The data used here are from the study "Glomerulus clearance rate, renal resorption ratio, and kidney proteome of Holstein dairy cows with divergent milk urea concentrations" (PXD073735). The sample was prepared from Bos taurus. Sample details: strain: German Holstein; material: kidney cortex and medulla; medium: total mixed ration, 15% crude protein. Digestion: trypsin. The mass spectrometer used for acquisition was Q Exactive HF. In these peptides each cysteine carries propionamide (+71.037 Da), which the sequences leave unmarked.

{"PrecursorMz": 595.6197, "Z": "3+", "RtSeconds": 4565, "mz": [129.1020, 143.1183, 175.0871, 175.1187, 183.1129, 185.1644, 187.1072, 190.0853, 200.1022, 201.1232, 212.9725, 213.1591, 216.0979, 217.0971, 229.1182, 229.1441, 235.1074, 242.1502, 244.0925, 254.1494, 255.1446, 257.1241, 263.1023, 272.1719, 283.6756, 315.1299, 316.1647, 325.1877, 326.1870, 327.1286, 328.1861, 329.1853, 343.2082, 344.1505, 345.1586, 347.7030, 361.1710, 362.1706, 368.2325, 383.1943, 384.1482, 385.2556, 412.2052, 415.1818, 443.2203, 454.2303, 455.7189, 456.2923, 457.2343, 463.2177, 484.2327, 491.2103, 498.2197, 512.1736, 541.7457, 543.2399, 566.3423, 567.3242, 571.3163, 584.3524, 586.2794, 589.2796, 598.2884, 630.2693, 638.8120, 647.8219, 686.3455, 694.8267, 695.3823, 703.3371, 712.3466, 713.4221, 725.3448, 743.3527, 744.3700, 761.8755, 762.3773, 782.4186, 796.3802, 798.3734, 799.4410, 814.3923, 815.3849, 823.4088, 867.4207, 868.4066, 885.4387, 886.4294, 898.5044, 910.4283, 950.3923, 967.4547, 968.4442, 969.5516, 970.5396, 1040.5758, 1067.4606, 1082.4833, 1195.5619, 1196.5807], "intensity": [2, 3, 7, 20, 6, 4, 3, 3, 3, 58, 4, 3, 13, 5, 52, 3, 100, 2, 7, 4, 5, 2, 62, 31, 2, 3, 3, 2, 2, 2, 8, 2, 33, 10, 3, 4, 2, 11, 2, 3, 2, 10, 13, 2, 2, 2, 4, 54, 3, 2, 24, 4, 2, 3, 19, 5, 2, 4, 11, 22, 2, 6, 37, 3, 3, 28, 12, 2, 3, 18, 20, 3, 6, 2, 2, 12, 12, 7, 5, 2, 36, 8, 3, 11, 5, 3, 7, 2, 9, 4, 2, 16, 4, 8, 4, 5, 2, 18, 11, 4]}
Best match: DFVEVLDGSHDDAPLR
Reliability: 0.95
Other possibilities: none found
PTMs: none | Calculated monoisotopic mass: 1783.8377 Da | Precursor mass error: -0.2 ppm | Matched intensity: 54% | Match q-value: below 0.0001 | Protein: Cubilin (CUBN, F1MKV7) | Protein's organism: Bos taurus | Precursor neutral mass: 1783.837 Da
Marked peaks: y1 (175.1187), internal VL-28 (185.1644), internal VL (213.1591), a2 (235.1074), b2 (263.1023), internal VEV (328.1861), b3 (362.1706), y3-17 (368.2325), y3 (385.2556), y7^2 (412.2052), y8^2 (455.7189), y4 (456.2923), a4 (463.2177), y9^2 (484.2327), b4 (491.2103), y10^2 (541.7457), y5 (571.3163), y11-18^2 (589.2796), y11^2 (598.2884), y12-18^2 (638.8120), y12^2 (647.8219), y6 (686.3455), y13-18^2 (703.3371), y13^2 (712.3466), y14^2 (761.8755), y14^2 isotope (762.3773), y7 (823.4088), y8 (910.4283), y9 (967.4547), y10 (1082.4833), y11 (1195.5619)
Further peaks fit a co-eluting peptide: DLDQASLAAVSQQLAPR [z=3] - b2 (229.1182), y2 (272.1719), y3 (343.2082), b5 (543.2399), y5 (584.3524), b6 (630.2693), b7 (743.3527), y7 (799.4410), b8 (814.3923), y8 (898.5044), y9 (969.5516), y10 (1040.5758)